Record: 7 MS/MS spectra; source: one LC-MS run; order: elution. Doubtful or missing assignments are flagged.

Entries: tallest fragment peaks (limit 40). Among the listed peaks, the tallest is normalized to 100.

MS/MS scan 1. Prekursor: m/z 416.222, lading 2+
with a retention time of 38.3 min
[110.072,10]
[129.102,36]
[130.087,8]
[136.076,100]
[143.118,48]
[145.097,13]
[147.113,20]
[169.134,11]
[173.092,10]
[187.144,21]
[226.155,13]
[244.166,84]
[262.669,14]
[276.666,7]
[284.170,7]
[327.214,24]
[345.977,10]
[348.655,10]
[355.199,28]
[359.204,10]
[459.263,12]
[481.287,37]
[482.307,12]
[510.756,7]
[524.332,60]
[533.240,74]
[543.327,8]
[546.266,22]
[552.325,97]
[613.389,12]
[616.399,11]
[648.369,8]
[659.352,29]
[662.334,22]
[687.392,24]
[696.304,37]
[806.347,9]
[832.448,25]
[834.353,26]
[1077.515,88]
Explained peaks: 147.113 y1, 284.170 y2, 546.266 y4, 659.352 y5, 173.092 b2, 129.102 y1-18, 130.087 y1-17, 145.097 a2, 110.072 Imm-H
Best match: ATIDFHK [55%]
Probably mixed in: GIRPGAYC[+57.0215]EPK (3+, m/z 416.55): 244.166 y2, 327.214 b3, 481.287 b5, 533.240 y4, 552.325 b6, 696.304 y5, 1077.515 y9

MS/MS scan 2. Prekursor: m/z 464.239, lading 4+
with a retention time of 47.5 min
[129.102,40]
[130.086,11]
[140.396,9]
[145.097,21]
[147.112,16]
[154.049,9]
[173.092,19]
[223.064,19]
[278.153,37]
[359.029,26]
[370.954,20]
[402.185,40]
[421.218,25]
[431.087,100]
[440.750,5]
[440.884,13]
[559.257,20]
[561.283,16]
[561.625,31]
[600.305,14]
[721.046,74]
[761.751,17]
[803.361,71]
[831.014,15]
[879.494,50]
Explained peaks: 147.112 y1, 278.153 y2, 803.361 y7, 402.185 y7(2+), 559.257 y10(2+), 561.283 y15(3+), 421.218 y15(4+), 173.092 b2, 129.102 y1-18, 130.086 y1-17, 145.097 a2
Best match: ATPPKLEDKAPDSPEMK [90%]

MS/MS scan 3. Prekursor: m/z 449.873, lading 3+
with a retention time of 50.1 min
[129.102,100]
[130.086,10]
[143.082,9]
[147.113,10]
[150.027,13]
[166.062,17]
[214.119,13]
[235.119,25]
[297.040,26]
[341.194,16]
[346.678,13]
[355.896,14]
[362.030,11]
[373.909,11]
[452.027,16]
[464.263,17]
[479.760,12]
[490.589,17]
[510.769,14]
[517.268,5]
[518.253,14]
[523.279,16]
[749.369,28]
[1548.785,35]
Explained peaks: none made
Best match: no peptide assigned

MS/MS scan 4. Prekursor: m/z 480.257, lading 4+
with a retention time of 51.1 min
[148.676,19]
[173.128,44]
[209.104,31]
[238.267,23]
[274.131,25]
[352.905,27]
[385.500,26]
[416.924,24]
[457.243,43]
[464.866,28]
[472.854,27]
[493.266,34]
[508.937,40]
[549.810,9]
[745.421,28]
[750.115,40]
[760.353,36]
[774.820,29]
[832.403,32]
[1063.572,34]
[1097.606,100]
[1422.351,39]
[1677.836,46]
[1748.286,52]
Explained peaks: 457.243 y8(2+), 1097.606 y10, 508.937 y14(3+), 209.104 b2
Best match: AHGKPC[+57.0215]GILAPVEADARR [60%]

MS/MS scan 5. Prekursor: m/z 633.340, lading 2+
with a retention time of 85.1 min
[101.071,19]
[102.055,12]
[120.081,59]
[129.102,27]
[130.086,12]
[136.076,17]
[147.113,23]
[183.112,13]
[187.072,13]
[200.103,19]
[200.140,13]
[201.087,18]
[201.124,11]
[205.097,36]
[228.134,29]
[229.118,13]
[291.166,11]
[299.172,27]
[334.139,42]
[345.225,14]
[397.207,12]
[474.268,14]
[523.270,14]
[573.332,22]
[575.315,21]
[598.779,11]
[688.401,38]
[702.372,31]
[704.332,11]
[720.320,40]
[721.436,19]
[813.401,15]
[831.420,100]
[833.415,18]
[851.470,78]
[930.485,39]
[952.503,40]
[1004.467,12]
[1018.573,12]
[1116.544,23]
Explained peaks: 147.113 y1, 291.166 y3, 575.315 y6, 688.401 y7, 851.470 y8, 952.503 y9, 201.087 b2, 129.102 y1-18, 130.086 y1-17, 397.207 b4-18, 102.055 a1, 299.172 int LAN, 136.076 Imm-Y
Best match: EALTYLANVSGK [98%]
Probably mixed in: FGEVEEVELGR (2+, m/z 632.32): 205.097 b2, 334.139 b3, 345.225 y3, 474.268 y4, 573.332 y5, 831.420 y7, 930.485 y8

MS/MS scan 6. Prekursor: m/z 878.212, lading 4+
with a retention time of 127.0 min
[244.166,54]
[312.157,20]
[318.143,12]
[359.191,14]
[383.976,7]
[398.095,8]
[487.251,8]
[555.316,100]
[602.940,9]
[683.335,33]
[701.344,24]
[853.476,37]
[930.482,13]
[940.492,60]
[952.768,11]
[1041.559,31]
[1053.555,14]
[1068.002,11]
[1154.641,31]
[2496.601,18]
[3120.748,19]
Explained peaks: 244.166 y2, 359.191 y3, 555.316 y5, 853.476 y8, 1041.559 y10, 1154.641 y11, 701.344 b7, 1053.555 b11, 683.335 b7-18, 312.157 int PVD, 318.143 int GPY
Best match: TIATENAPAAIGPYVQGVDLGSMVITSGQIPVDPK [90%]

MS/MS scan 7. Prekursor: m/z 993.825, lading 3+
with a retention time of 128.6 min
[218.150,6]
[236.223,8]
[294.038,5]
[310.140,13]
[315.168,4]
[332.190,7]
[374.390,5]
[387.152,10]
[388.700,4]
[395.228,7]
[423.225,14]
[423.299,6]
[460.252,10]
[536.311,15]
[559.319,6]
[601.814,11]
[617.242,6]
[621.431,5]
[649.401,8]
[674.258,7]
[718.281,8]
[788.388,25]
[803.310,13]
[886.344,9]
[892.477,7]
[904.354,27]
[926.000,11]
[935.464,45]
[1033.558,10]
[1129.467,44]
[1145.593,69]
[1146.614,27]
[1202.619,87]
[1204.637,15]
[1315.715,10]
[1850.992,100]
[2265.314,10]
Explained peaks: none made
Best match: unidentified

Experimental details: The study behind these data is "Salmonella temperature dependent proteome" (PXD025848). The sample was taken from Salmonella enterica subsp. enterica serovar Typhimurium str. 14028S. Conditions of this sample: strain: 14028s (NCTC 12023); genotype: wild type; material: whole cell lysate; treatment: growth temperature 20 °C; medium: LB medium. Peptides were generated by digestion with trypsin. Mass spectrometer used: Q Exactive.